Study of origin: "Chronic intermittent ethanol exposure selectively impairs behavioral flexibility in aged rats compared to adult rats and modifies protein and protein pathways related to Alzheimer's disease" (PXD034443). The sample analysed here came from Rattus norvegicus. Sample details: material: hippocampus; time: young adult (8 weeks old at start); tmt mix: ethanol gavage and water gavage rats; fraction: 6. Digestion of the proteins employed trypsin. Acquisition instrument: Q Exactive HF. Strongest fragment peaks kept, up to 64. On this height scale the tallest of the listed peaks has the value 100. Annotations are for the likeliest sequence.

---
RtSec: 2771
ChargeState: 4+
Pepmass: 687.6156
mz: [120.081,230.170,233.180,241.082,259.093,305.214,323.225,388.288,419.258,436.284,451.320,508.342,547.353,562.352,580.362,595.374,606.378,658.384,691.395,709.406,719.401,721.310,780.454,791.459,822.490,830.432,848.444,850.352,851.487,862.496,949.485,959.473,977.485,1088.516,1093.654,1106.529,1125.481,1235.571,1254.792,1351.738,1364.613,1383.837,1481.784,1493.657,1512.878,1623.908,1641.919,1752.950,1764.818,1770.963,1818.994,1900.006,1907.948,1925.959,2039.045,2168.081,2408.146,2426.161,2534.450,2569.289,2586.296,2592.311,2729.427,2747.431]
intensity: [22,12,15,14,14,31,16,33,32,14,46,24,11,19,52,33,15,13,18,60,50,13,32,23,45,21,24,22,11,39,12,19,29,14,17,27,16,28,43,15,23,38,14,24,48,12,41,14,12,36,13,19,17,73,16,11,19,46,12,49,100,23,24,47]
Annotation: y1 +K[TMTpro] 451.320 | y2 +E 580.362 | y3 +E 709.406 | y4 +L 822.490 | y5 +K[TMTpro] 1254.792 | y6 +E 1383.837 | y7 +E 1512.878 | y8 +E 1641.919 | y9 +E 1770.963 | y10 +E 1900.006 | b2 +NK[TMTpro] 547.353 | b4 +GD 719.401 | b5 +E 848.444 | b6 +E 977.485 | b7 +E 1106.529 | b8 +E 1235.571 | b9 +E 1364.613 | b10 +E 1493.657 | b11 +K[TMTpro] 1925.959 | b12 +L 2039.045 | b13 +E 2168.081 | y2-H2O 562.352 | y3-H2O 691.395 | y8-H2O 1623.908 | y9-H2O 1752.950 | b5-H2O 830.432 | b6-H2O 959.473 | b7-H2O 1088.516 | b11-H2O 1907.948 | a6 949.485 | precursor 2747.431 | int EE-H2O 241.082 | int EE 259.093 | cleaved tag 305.214
Best match: NK[TMTpro]GDEEEEEEK[TMTpro]LEEK[TMTpro], 99%
Elemental formula: C98[13C]21H194N22[15N]6O44
Intensity explained: 58%
Bond coverage: 12 of 14
From protein: Calnexin (Canx, P35565)
Location: 536-550
Observed mass: 2746.433 Da